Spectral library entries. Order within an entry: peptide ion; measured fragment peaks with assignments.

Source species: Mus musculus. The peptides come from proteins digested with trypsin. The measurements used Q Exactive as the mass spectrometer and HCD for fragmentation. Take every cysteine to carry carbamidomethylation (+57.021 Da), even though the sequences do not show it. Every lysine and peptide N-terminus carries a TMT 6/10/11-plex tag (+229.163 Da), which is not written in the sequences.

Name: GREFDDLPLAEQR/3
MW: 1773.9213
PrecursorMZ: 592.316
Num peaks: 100
101.071 38 imm Q
102.055 42 imm E
110.072 58
112.088 91 imm R-NH3
115.087 100
116.071 86
120.081 230 imm F
154.061 49
156.113 34
157.108 64 y(1)-H2O
158.093 158 y(1)-NH3
175.119 428 y(1)
183.149 192 internal-LP-CO
188.160 47
197.129 80
201.087 129 internal-AE
211.144 122 internal-LP
222.150 128 b(2)²⁺
225.124 77
226.119 33
230.170 438 cleaved tag
240.098 35
252.098 33
267.157 39
268.141 58
269.124 64
272.674 115
282.182 72 internal-PLA
285.010 35
285.167 52 y(2)-H2O
286.151 107 y(2)-NH3
286.671 94 b(3)²⁺
287.192 40 b(1)
288.203 94
301.208 36
303.178 479 y(2)
314.721 37
316.114 36
323.234 478
340.150 185
346.209 63
360.207 44 b(4)²⁺
368.719 105
369.215 56
376.276 342
380.157 45
381.727 163
383.192 62
401.272 55
411.187 106
416.235 97
417.719 536 b(5)²⁺
423.274 463
426.233 50
426.268 75 b(2)-NH3
426.733 60
439.240 166
466.228 122 b(6)-H2O²⁺
474.734 35
475.233 999 b(6)²⁺
488.283 42
488.335 33
503.258 173 y(4)
509.238 37
515.351 112
527.315 41
529.318 34
531.775 162 b(7)²⁺
540.231 43
555.310 178 b(3)-NH3
580.301 183 b(8)²⁺
584.809 43
616.342 115 y(5)
622.846 37
628.434 140
636.844 113 b(9)²⁺
637.345 124 b(9)²⁺ iso1
658.361 76
672.362 42 b(10)²⁺
679.313 34
688.415 37
690.423 39
702.378 34 b(4)-NH3
713.394 278 y(6)
757.478 44
794.340 38
810.412 35
810.910 41
817.405 38 b(5)-NH3
826.478 190 y(7)
827.417 109
827.495 78
834.432 41 b(5)
932.433 115 b(6)-NH3
941.510 79 y(8)
949.461 99 b(6)
1026.558 52
1027.561 133
1029.568 162
1062.544 34 b(7)
Confidence: 0.99

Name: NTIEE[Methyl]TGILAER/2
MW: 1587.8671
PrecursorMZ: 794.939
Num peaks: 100
102.055 39 imm E
110.072 115
112.087 62 imm R-NH3
115.087 47
116.071 157
120.081 200
136.076 22
143.118 37
154.061 22
155.081 19
157.108 44 y(1)-H2O
157.133 20 internal-LA-CO
158.092 130 y(1)-NH3
173.092 53 internal-AE-CO
173.150 61
174.055 37
175.119 717 y(1)
175.156 50
176.160 71
181.097 15
185.129 52 internal-LA
186.153 64
188.160 146
195.076 15
201.087 86 internal-AE
226.118 18
227.102 47
229.167 20
230.170 999 cleaved tag
247.197 46
252.098 40
269.124 85
272.160 20 internal-TGI
272.172 18
284.123 16
284.197 22 internal-GIL
287.135 56 y(2)-NH3
299.192 46
304.161 46 y(2)
314.171 19 internal-LAE
316.218 134 a(1)
329.239 16
338.134 57
340.161 38
343.254 17
344.213 353 b(1)
345.196 16
347.160 39
358.172 99 y(3)-NH3
375.198 49 y(3)
376.275 136
401.234 112
415.218 16 internal-E[Methyl]TGI
417.266 160 a(2)
427.250 64 b(2)-H2O
445.260 344 b(2)
457.246 52
471.256 47 y(4)-NH3
485.756 103
486.324 54
488.283 80 y(4)
489.359 15
514.319 75
526.252 20
530.352 77 a(3)
540.335 39 b(3)-H2O
558.345 206 b(3)
590.279 16
658.388 70 y(6)
659.391 72 a(4)
687.387 309 b(4)
759.436 45 y(7)
763.925 15
772.927 54
785.936 22 precursor-H2O²⁺
786.428 107 precursor-NH3²⁺
830.448 95 b(5)
853.396 20
874.497 21
886.449 18
887.468 20
902.494 157 y(8)
931.496 76 b(6)
944.488 38
970.501 77 b(7)-H2O
988.514 314 b(7)
1013.528 21 y(9)-H2O
1031.537 144 y(9)
1073.602 45 a(8)
1101.599 132 b(8)
1144.619 60 y(10)
1214.681 52 b(9)
1245.668 82 y(11)
1359.713 69
1388.722 15
1414.729 63
1416.733 49
1430.745 95
1431.748 214
1433.754 245
Confidence: 0.90

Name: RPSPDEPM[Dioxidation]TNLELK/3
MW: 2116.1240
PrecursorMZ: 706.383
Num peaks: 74
102.056 57 imm E
110.072 81
115.137 32
116.071 38
119.291 36
120.081 46
122.984 42
123.979 33
136.075 41
139.970 34
143.118 146
158.118 47
175.119 341
175.156 54
184.311 36
186.153 40
188.160 45
213.087 146 internal-PD
216.123 64
230.171 867 cleaved tag
232.141 73
233.095 48 internal-PM[Dioxidation]-CO
249.544 38
261.090 63 internal-PM[Dioxidation]
263.093 41
280.220 56
280.369 37
324.202 40
342.722 148
344.248 162
349.049 38
355.729 176
369.245 83
376.276 728 y(1)
386.270 156 b(1)
387.264 68
391.722 999 b(5)²⁺
414.791 52
432.761 40
442.249 45
454.220 43
455.803 37
456.243 190 b(6)²⁺
467.245 49
489.361 542 y(2)
504.771 50 b(7)²⁺
505.270 52 b(7)²⁺ iso1
553.330 80 b(3)-NH3
586.286 54 b(8)²⁺
586.787 67 b(8)²⁺ iso1
595.208 37
609.632 45
618.403 350 y(3)
623.314 58
630.863 84
644.833 50
666.402 41
672.317 45
680.333 42
682.195 50
693.832 262 b(10)²⁺
694.330 269 b(10)²⁺ iso1
700.710 41 precursor-NH3³⁺
731.487 131 y(4)
750.375 44 b(11)²⁺
765.410 63 b(5)-NH3
771.427 44
778.522 43
782.436 316 b(5)
790.463 43
814.892 62 b(12)²⁺
817.429 52
845.531 74 y(5)
911.479 89 b(6)
Confidence: 0.90

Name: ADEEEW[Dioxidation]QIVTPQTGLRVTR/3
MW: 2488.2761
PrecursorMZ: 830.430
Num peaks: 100
101.071 57 imm Q
102.055 92 imm E
110.072 549
120.081 109
124.087 66
136.076 228
146.060 127
155.081 25
171.076 32
173.128 69
173.149 69
174.055 229
175.119 83 y(1)
176.160 63
183.113 25
185.165 28
188.160 58
197.128 58
201.123 90
202.050 92
223.155 135
226.119 28
230.170 999 cleaved tag
231.113 25
234.123 24
236.103 30
241.082 32
247.108 35
248.181 29
251.150 100
273.212 101 a(1)
301.207 170 b(1)
302.114 25
330.108 36
330.166 24
331.218 35
342.223 59 y(6)-H2O²⁺
343.253 33
347.135 63
359.212 30
376.276 409
391.168 27
400.175 80
400.275 37
416.235 315 b(2)
433.298 738
441.693 36
442.248 65
445.297 69
470.759 66
471.258 77
487.310 24
491.284 76
505.318 62
506.313 27
513.360 84
514.824 129
517.281 59 a(3)
543.336 26
545.275 189 b(3)
546.381 424
565.348 35
587.276 23
588.316 29
600.770 181
614.882 77
646.328 27 a(4)
669.850 28
671.382 61
674.319 203 b(4)
676.423 67
683.441 147
685.450 74
692.727 31
775.487 30
786.505 36
796.523 75
799.341 133
799.442 35
803.361 184 b(5)
803.527 23
820.387 222
825.103 30
836.478 31
888.461 96
900.389 72
925.564 85
969.409 25
1011.615 90
1021.428 75 b(6)
1028.642 271
1085.663 32
1101.461 134
1129.686 121
1149.493 141 b(7)
1167.606 70
1200.531 59
1228.760 116
1262.579 100 b(8)
1361.643 32 b(9)
Confidence: 0.90